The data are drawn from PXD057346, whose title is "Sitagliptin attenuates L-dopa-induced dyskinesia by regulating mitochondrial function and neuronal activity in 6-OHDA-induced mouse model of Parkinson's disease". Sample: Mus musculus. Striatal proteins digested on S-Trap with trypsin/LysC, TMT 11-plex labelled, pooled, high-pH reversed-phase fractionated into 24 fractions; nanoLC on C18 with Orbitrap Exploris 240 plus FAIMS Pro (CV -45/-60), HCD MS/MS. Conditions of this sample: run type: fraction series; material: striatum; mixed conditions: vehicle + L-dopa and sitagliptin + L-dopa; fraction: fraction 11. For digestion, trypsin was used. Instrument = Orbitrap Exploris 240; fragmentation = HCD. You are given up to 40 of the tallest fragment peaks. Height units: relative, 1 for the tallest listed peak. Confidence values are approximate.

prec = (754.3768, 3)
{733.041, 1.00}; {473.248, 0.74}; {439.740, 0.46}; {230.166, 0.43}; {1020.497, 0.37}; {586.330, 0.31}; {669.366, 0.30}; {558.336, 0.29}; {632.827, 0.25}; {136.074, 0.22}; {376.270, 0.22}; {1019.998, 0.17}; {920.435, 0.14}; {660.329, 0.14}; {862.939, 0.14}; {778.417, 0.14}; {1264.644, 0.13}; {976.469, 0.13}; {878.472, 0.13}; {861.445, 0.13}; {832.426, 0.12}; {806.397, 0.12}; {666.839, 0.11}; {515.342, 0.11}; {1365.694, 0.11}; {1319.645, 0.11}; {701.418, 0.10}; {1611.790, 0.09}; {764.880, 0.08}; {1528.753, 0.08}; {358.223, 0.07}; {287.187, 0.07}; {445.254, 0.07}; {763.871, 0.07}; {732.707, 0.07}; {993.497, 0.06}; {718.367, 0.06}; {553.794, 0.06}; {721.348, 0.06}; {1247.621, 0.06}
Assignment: [+229.1629]-GADIM[+15.9949]YTGTLDC[+57.0215]WRK[+229.1629]
Conf.: 99%
Also possible: none close
Modifications: a TMT 6/10/11-plex tag on the N-terminus, oxidation on M5, carbamidomethylation on C12 and a TMT 6/10/11-plex tag on K15; Molecular formula: C93[13C]8H159N23[15N]2O29S2; Monoisotopic mass: 2260.1386 Da; Explained intensity: 79%; Bond coverage: 11 of 14; From protein: ADP/ATP translocase 1 (Slc25a4, P48962); Position in protein: 246-260; Neutral mass: 2260.109 Da; Order not fixed by the main ion series: G8-T9, C12-R14
Peak annotations: 136.074 = Y immonium, 230.166 = whole tag, 287.187 = b1, 358.223 = b2, 376.270 = y1, 439.740 = y4²⁺, 445.254 = a3, 473.248 = b3, 515.342 = y2-NH3, 553.794 = y6²⁺, 558.336 = a4, 586.330 = b4, 632.827 = y8²⁺, 669.366 = b5-CH4SO, 701.418 = y3-NH3, 733.041 = precursor-CH4SO³⁺, 764.880 = y10²⁺, 832.426 = b6-CH4SO, 861.445 = y4-NH3, 878.472 = y4, 976.469 = y5-NH3, 993.497 = y5, 1247.621 = y8-NH3, 1264.644 = y8, 1319.645 = b11-CH4SO, 1365.694 = y9, 1528.753 = y10, 1611.790 = y11-CH4SO